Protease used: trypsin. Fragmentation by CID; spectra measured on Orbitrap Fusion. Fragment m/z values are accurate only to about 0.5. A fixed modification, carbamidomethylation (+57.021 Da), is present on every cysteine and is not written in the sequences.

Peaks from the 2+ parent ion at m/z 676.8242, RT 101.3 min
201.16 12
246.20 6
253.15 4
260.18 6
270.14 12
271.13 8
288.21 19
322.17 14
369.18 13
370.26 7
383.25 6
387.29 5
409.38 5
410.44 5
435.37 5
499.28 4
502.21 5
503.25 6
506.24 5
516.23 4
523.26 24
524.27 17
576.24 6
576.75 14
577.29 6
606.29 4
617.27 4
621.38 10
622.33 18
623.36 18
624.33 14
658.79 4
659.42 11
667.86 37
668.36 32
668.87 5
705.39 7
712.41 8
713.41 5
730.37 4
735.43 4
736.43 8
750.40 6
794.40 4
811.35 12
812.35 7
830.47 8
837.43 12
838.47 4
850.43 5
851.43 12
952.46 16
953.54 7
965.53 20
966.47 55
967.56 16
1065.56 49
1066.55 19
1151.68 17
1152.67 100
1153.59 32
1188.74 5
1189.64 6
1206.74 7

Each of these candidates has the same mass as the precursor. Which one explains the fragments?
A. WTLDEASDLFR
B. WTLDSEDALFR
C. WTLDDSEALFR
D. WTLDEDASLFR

B, sequence WTLDSEDALFR. Matched fragment ions of the b and y series: 7 for A, 10 for B, 8 for C and 7 for D.

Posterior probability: 99%
Labelled peaks: [(322.17, "y2+"), (435.37, "y3+"), (506.24, "y4+"), (621.38, "y5+"), (750.40, "y6+"), (837.43, "y7+"), (952.46, "y8+"), (1065.56, "y9+"), (288.21, "b2+"), (516.23, "b4+"), (270.14, "b2-H2O+"), (383.25, "b3-H2O+"), (499.28, "b4-NH3+"), (260.18, "a2+"), (667.86, "precursor-H2O++"), (838.47, "y7+ isotope"), (953.54, "y8+ isotope"), (1066.55, "y9+ isotope")]